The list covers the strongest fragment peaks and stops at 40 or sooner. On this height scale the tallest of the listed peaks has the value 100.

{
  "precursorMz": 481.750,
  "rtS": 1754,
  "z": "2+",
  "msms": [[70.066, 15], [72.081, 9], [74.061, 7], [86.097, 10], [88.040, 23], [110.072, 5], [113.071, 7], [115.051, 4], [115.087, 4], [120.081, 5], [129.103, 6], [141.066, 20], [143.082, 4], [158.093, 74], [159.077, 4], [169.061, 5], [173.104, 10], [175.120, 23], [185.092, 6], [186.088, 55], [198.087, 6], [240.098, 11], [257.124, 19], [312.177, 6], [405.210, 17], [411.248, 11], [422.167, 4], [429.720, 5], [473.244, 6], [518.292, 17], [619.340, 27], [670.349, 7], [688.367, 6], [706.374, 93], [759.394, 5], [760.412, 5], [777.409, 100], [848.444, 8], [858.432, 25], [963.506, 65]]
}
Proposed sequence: NAASTLTER
Posterior probability: 99%
Other contenders: nothing close
PTMs: none
Protein match: Ankyrin repeat domain-containing protein 40 (ANKRD40, Q6AI12)
Location: 348-356
Organism: Homo sapiens
Stretches of unproven order: T7-E8
Peaks accounted for:
74.061: Imm-T
86.097: Imm-L/I
115.087: AA-CO internal
141.066: AS-H2O internal
143.082: AA internal
158.093: a2
159.077: AS internal
169.061: b2-NH3
175.120: y1
186.088: b2
240.098: b3-NH3
257.124: b3
405.210: y3
518.292: y4
619.340: y5
688.367: y6-H2O
706.374: y6
759.394: y7-H2O
777.409: y7
848.444: y8

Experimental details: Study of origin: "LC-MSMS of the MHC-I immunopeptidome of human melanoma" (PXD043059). Derived from Homo sapiens. Keep in mind that nobody digested this sample with a protease before measuring it. MS used: orbitrap.